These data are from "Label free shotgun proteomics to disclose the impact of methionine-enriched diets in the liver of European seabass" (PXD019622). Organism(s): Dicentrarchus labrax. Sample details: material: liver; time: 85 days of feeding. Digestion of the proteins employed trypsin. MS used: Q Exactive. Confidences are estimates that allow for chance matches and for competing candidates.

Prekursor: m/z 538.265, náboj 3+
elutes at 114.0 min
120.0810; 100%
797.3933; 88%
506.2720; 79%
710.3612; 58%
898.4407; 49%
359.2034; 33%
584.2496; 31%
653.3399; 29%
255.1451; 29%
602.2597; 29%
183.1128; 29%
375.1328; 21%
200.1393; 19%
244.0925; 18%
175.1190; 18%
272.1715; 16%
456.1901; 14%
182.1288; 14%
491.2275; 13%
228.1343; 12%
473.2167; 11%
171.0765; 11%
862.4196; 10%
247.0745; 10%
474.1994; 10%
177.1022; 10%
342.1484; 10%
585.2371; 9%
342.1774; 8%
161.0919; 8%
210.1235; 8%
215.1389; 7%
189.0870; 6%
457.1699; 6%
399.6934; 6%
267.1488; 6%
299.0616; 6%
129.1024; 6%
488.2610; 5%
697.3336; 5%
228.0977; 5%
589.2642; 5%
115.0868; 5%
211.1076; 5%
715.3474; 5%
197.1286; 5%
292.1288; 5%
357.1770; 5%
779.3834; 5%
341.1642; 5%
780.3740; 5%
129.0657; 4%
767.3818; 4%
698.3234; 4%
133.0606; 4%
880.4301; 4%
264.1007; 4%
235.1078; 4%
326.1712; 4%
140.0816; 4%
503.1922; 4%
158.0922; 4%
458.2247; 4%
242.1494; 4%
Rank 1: QVMDQITSGFFSPR (0.99)
Chemical formula: C71H109N19O22S
Calculated mass: 1611.7715 Da
Species: Dicentrarchus labrax
Observed mass: 1611.773 Da
Fragment annotation:
ion	m/z
immonium F	120.0810
y1-NH3+	158.0922
int TS-CO	161.0919
int TS-H2O	171.0765
y1+	175.1190
int TS	189.0870
int IT-H2O	197.1286
a2+	200.1393
b2-H2O+	210.1235
b2-NH3+	211.1076
int IT	215.1389
b2+	228.1343
int FS	235.1078
int QI	242.1494
int DQ	244.0925
int MD	247.0745
y2-NH3+	255.1451
y2+	272.1715
int SGF	292.1288
b3-H2O+	341.1642
b3-NH3+	342.1484
y3-NH3+	342.1774
int DQI	357.1770
y3+	359.2034
int MDQ	375.1328
b4-H2O+	456.1901
b4-NH3+	457.1699
int DQIT	458.2247
b4+	474.1994
y4-H2O+	488.2610
y4+	506.2720
b5-H2O+	584.2496
b5-NH3+	585.2371
b5+	602.2597
y5+	653.3399
b6-H2O+	697.3336
b6-NH3+	698.3234
y6+	710.3612
b6+	715.3474
y7-H2O+	779.3834
y7-NH3+	780.3740
y7+	797.3933
y8-H2O+	880.4301
y8+	898.4407